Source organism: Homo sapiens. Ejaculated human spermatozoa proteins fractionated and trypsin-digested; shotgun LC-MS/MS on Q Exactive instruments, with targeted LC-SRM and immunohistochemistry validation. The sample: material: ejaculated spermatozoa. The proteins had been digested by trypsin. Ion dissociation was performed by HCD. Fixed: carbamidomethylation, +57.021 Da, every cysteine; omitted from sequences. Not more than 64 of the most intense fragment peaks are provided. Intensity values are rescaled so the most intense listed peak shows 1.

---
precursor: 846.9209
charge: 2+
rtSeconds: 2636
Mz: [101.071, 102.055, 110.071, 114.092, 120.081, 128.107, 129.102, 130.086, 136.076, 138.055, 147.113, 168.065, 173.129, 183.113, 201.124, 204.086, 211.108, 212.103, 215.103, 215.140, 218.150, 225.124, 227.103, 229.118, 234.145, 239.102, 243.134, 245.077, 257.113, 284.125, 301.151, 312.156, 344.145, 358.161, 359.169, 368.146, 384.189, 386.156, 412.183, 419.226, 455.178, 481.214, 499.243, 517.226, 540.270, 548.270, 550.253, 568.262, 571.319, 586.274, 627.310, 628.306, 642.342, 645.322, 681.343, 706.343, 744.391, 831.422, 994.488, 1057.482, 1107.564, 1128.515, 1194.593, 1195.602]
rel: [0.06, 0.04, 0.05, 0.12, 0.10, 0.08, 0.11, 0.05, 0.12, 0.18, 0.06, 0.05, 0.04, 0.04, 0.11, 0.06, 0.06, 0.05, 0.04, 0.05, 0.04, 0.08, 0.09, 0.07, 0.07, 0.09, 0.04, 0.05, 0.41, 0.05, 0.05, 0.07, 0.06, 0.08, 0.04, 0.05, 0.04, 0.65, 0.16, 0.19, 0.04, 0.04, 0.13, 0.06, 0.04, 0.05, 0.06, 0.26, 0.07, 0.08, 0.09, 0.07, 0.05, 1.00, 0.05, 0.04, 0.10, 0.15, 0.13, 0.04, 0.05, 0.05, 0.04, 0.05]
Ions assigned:
147.113	y1 +K
234.145	y2 +S
419.226	y4 +GQ
548.270	y5 +E
645.322	y6 +P
744.391	y7 +V
831.422	y8 +S
994.488	y9 +Y
1107.564	y10 +L
1194.593	y11 +S
257.113	b2 +[Acetyl]-VD
386.156	b3 +E
499.243	b4 +L
586.274	b5 +S
129.102	y1-H2O
130.086	y1-NH3
627.310	y6-H2O
239.102	b2-H2O
368.146	b3-H2O
568.262	b5-H2O
681.343	b6-H2O
114.092	a1
229.118	a2
358.161	a3
173.129	internal LS-CO
183.113	internal LS-H2O
201.124	internal LS
215.140	internal EL-CO
225.124	internal EL-H2O
227.103	internal PE
243.134	internal EL
245.077	internal DE
284.125	internal PEG
412.183	internal PEGQ
101.071	immonium Q
102.055	immonium E
136.076	immonium Y
1195.602	y11 M+1
Ranking:
- [Acetyl]-VDELSLYSVPEGQSK [0.99]
Calculated mass: 1691.8254 Da | Protein match: MICOS complex subunit MIC26 (APOO, Q9BUR5) | Protein positions: 37-51 | Protein's organism: Homo sapiens | Precursor neutral mass: 1691.827 Da | Residues whose order the peaks leave open: V1-D2, G12-Q13